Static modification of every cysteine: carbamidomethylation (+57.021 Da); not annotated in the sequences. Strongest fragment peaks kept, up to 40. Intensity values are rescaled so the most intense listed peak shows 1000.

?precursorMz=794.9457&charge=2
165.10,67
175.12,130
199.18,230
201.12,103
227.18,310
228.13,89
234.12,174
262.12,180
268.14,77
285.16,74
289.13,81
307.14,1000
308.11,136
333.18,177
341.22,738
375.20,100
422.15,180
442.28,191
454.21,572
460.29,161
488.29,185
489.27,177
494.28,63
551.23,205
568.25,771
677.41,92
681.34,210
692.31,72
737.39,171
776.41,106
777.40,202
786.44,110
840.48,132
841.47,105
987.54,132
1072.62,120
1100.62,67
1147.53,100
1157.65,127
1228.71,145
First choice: QRPVPVYFIGVGEK
Conf.: 0.99
Mods: none
Calculated mass: 1587.8773 Da
Error: -0.3 ppm
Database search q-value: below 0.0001
From protein: Signal recognition particle receptor FtsY (ftsY, Q1LRQ9)
Organism: Cupriavidus metallidurans
Peak assignments: 333.18 [y3], 489.27 [y5], 987.54 [b8], 840.48 [b7], 1157.65 [b10], 786.44 [p-17^2+], 677.41 [b6], 268.14 [b2-17], 285.16 [b2], 1100.62 [b9], 494.28 [b8^2+]

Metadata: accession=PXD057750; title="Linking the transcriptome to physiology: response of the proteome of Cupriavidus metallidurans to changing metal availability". Organism(s): Cupriavidus metallidurans CH34. Experimental condition: medium: Tris-buffered mineral salt medium with sodium gluconate. Digest: trypsin. Instrument used: Orbitrap Exploris 480. Fragmentation used: HCD.